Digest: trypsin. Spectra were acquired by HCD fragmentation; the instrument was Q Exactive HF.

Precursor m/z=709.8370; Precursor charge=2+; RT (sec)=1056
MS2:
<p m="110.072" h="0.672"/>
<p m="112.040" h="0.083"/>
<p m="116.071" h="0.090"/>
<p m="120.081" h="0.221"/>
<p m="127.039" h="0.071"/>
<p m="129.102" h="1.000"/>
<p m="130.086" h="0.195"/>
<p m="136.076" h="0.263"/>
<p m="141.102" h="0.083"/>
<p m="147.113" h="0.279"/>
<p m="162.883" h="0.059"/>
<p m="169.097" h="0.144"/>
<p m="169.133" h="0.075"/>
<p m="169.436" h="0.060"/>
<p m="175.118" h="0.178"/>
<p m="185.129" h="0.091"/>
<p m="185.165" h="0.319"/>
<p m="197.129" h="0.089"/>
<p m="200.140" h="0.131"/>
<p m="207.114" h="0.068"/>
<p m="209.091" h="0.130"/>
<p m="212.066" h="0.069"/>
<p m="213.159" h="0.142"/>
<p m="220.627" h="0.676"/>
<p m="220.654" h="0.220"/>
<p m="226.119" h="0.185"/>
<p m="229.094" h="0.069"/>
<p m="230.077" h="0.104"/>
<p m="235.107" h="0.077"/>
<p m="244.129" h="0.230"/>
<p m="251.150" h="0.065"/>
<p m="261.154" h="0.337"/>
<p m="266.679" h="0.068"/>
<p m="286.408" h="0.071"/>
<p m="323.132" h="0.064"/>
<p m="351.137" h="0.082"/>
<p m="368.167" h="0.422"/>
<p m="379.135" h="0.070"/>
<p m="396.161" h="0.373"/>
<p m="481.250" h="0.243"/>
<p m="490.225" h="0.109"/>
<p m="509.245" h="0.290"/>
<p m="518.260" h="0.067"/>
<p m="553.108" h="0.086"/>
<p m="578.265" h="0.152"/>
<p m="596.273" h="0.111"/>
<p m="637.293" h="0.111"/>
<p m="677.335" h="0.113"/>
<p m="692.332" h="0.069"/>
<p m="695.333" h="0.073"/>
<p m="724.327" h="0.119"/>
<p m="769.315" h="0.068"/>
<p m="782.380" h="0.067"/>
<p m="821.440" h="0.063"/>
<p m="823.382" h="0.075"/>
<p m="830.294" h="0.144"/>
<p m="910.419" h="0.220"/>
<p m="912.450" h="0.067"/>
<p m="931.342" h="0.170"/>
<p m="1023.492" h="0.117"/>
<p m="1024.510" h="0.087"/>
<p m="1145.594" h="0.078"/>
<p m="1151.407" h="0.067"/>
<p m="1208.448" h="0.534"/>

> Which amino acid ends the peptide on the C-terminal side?
That is lysine (K).

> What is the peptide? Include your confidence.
{"SGNHLSVSFNDNK": "very high, 99%"}

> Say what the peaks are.
147.11 [y1 +K]; 261.15 [y2 +N]; 490.23 [y4 +ND]; 637.29 [y5 +F]; 724.33 [y6 +S]; 823.38 [y7 +V]; 910.42 [y8 +S]; 1023.49 [y9 +L]; 396.16 [b4]; 509.25 [b5 +L]; 596.27 [b6 +S]; 782.38 [b8 +VS]; 129.10 [y1-H2O]; 130.09 [y1-NH3]; 244.13 [y2-NH3]; 379.14 [b4-NH3]; 578.27 [b6-H2O]; 677.34 [b7-H2O]; 368.17 [a4]; 481.25 [a5]; 110.07 [imm. H]; 120.08 [imm. F]

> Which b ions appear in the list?
b4, b5, b6 and b8.

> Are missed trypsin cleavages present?
Zero missed sites.